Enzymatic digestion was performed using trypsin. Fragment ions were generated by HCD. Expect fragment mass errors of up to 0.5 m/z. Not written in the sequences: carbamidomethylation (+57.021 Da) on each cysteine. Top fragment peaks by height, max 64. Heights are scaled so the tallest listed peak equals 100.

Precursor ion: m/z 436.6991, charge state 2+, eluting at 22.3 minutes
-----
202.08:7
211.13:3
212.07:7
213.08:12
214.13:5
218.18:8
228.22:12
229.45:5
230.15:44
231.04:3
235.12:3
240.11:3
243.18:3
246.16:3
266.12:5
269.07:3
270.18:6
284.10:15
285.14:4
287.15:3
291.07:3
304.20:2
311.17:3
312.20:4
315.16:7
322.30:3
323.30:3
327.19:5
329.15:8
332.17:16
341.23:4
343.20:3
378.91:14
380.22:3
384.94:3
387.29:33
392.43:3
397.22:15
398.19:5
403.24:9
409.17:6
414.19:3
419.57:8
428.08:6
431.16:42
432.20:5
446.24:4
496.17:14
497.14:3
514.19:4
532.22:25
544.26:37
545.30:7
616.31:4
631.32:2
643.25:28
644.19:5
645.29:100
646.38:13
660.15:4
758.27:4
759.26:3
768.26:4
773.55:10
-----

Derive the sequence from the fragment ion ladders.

The precursor m/z of 436.6991 at charge 2+ translates to a neutral mass of 871.384 Da.

y ions read from the C-terminal end; the starting point is water plus a proton (19.018):
y2 246.16: +227.14 = maybe A + R, or K/Q + V, or L/I + N; order not shown
y3 409.17: +163.01 = Y
y4 496.17: +87.00 = S
y5 643.25: +147.08 = F
y6 758.27: +115.02 = D
The whole peptide (MH+) lies 114.12 above the last y ion, matching N

Partial sequence: NDFSY<227.14>.

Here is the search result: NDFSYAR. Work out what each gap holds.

AR weighs 227.138, for the gap of 227.14.
Calculated mass 871.382 Da; observed 871.384 Da.

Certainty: confident
Annotation: 246.16 -> y2 +AR, 409.17 -> y3 +Y, 496.17 -> y4 +S, 643.25 -> y5 +F, 758.27 -> y6 +D, 230.15 -> b2 +ND, 228.22 -> y2-H2O, 212.07 -> b2-H2O, 213.08 -> b2-NH3, 202.08 -> a2, 497.14 -> y4 iso1, 644.19 -> y5 iso1